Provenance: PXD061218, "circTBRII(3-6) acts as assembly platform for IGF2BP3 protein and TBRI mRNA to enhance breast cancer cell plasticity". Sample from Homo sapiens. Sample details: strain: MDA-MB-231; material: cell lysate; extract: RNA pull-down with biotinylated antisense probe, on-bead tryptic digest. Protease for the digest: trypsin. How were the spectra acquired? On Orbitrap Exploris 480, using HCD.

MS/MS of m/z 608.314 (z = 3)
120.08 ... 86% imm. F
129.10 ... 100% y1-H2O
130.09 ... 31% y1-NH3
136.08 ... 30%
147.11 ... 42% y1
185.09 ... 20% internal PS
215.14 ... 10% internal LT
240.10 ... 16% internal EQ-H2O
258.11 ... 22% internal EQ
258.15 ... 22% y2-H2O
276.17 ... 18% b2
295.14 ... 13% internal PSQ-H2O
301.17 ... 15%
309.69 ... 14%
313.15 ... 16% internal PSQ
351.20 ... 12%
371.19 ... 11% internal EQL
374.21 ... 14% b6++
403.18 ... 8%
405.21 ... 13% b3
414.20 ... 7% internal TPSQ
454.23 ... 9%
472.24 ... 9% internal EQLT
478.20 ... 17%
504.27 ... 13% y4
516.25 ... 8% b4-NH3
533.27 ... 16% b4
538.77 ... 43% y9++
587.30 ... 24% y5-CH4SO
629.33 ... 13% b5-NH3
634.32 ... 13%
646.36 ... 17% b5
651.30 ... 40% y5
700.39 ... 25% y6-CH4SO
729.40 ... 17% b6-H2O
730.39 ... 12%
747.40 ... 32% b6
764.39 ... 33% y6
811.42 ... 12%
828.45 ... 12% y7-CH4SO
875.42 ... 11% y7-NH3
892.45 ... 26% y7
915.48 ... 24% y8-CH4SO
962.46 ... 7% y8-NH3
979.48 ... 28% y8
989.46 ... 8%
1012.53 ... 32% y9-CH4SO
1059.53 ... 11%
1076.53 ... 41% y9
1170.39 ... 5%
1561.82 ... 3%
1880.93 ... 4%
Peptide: FKEQLTPSQIM(+15.99)S(+27.99)LEK
P(correct): 90%
Lower-ranked matches: none close
Mods: oxidation on M11 and formylation on S12; Intensity explained: 84%; Bonds covered: 11 of 14; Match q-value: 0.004; Source protein: Transcription factor A, mitochondrial (TFAM, Q00059)